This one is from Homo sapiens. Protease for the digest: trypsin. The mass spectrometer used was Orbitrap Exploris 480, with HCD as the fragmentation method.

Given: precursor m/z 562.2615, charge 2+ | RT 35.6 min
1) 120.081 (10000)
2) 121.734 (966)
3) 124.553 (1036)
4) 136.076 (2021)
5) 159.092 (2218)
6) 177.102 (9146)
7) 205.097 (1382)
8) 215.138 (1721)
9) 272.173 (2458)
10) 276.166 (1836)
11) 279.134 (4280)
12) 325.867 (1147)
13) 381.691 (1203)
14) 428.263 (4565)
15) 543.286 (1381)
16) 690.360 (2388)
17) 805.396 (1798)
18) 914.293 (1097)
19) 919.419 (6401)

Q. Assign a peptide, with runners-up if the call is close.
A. GFGGDFDGVPR
ID confidence: 0.99

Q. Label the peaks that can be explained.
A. 272.173 y(2); 428.263 y(4); 543.286 y(5); 690.360 y(6); 805.396 y(7); 919.419 y(9); 205.097 b(2); 177.102 a(2); 120.081 immonium F